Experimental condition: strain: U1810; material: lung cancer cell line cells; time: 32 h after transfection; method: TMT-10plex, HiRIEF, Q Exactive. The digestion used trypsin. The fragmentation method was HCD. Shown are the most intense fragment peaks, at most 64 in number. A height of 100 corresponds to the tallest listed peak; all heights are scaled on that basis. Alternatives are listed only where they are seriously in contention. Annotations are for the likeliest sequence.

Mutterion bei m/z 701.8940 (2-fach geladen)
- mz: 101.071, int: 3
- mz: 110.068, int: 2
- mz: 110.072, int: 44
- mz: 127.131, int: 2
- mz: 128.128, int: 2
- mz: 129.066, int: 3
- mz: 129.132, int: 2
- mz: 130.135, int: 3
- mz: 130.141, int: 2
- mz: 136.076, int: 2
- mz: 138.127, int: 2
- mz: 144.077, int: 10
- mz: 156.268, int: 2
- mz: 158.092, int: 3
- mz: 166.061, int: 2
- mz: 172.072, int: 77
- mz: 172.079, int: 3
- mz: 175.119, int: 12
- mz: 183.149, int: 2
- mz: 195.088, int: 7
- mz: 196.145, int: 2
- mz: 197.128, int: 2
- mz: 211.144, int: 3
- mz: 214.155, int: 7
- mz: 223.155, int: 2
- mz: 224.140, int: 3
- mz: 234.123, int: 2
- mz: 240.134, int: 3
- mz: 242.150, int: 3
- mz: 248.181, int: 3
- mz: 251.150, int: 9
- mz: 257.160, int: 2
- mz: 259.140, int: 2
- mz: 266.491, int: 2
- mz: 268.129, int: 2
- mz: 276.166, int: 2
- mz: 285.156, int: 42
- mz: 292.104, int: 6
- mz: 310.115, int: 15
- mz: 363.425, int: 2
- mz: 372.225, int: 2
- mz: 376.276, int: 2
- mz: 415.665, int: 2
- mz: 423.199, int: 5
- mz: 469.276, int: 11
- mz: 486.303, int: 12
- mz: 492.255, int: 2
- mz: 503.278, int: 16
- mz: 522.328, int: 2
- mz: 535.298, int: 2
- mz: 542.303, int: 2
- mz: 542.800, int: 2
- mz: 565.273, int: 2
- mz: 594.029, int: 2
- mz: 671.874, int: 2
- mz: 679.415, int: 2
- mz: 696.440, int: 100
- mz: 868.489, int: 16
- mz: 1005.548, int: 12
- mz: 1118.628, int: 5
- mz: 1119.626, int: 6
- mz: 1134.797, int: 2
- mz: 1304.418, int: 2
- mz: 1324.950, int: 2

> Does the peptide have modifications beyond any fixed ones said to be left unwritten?
Affirmative: carbamylation on the N-terminus.

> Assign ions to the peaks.
175.119 y1 +R
276.166 y2 +T
486.303 y4 +PL
696.440 y6 +PL
868.489 y8 +GD
1005.548 y9 +H
503.278 y9^2+
1118.628 y10 +L
172.072 b1 +(+43.01)-Q
285.156 b2 +I
535.298 b4 +LH
158.092 y1-17
259.140 y2-17
372.225 y3-17
469.276 y4-17
679.415 y6-17
268.129 b2-17
144.077 a1
257.160 a2
183.149 internal PL-28
195.088 internal HG
211.144 internal PL
223.155 internal LH-28
251.150 internal LH
310.115 internal HGD
423.199 internal LHGD
522.328 internal PLPLT
101.071 Q immonium
110.072 H immonium
1119.626 y10 isotope

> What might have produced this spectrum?
#1 (+43.01)-QILHGDPLPLTR | 99%

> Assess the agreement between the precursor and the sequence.
Using the theoretical m/z of 701.8937, one obtains an error of +0.4 ppm.

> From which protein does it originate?
WD repeat and HMG-box DNA-binding protein 1 (WDHD1, O75717), residues 612 to 623.